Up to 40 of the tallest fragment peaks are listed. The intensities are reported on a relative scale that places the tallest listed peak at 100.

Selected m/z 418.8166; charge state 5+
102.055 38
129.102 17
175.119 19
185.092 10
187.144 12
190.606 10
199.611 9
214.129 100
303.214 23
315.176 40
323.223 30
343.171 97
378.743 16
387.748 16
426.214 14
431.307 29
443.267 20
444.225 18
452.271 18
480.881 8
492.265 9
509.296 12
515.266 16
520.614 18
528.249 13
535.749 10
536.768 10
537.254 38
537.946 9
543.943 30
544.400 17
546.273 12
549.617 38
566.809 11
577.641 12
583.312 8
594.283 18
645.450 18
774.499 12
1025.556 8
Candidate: RGETSGRVDDNEETIKKR [almost certain, 99%]
Formula: C83H144N30O33
Calculated monoisotopic mass: 2089.0512 Da
Precursor mass error: -2.2 ppm
Matched intensity: 79%
Cleavages seen: 13 of 17
From protein: Adenylate kinase isoenzyme 1 (AK1, P00568)
Location: 132-149
Measured neutral mass: 2089.047 Da
Residues whose order the peaks leave open: R1-G2, G6-D9
What each peak is: [(175.119, "y1"), (303.214, "y2"), (431.307, "y3"), (544.400, "y4"), (645.450, "y5"), (323.223, "y5²⁺"), (774.499, "y6"), (387.748, "y6²⁺"), (452.271, "y7²⁺"), (509.296, "y8²⁺"), (566.809, "y9²⁺"), (520.614, "y13³⁺"), (549.617, "y14³⁺"), (583.312, "y15³⁺"), (214.129, "b2"), (343.171, "b3"), (444.225, "b4"), (537.254, "b10²⁺"), (594.283, "b11²⁺"), (378.743, "y6-H2O²⁺"), (443.267, "y7-H2O²⁺"), (426.214, "b4-H2O"), (528.249, "b10-H2O²⁺"), (315.176, "a3"), (102.055, "immonium E")]

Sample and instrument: Sample from Homo sapiens. Digest: trypsin. Fragmentation type: HCD.